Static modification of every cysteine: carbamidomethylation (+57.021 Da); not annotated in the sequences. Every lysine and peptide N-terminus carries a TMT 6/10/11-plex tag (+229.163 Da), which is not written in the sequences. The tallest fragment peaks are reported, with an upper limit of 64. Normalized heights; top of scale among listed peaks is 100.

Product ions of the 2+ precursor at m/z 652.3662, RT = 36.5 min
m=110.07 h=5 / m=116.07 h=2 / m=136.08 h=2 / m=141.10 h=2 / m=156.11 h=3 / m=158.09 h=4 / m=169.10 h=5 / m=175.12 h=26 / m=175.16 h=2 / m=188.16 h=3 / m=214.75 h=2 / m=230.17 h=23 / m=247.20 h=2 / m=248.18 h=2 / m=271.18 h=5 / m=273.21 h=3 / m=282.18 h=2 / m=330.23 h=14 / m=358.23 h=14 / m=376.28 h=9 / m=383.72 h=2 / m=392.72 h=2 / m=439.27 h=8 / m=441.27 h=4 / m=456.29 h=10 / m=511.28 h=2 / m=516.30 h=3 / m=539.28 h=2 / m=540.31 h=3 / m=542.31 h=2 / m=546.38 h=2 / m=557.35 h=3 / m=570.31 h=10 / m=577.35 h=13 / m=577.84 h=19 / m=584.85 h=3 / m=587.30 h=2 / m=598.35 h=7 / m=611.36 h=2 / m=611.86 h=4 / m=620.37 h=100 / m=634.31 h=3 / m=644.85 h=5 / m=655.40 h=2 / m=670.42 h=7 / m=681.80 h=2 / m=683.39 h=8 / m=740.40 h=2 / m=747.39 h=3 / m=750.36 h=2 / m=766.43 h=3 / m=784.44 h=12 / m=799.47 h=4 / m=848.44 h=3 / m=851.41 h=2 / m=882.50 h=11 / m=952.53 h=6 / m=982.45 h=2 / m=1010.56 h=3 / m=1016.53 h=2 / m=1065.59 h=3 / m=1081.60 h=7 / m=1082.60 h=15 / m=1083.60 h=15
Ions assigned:
175.12	y1 +R
456.29	y4 +PAI
670.42	y6 +IT
799.47	y7 +E
358.23	b1 +Q
634.31	b3 +M(+15.99)E
747.39	b4 +I
848.44	b5 +T
1016.53	b7 +PA
158.09	y1-NH3
271.18	y2-NH3
439.27	y4-NH3
540.31	y5-NH3
882.50	y8-CH4SO
441.27	b2-CH4SO
570.31	b3-CH4SO
683.39	b4-CH4SO
784.44	b5-CH4SO
952.53	b7-CH4SO
330.23	a1
620.37	precursor-CH4SO²⁺
282.18	PAI internal
230.17	tag ion
Peptide: QM(+15.99)EITPAIR - 0.99
Calculated monoisotopic mass: 1302.7169 Da
Share of listed intensity explained: 62%
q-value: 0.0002
Order not fixed by the main ion series: P6-A7

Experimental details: Enzyme used for proteolysis: trypsin.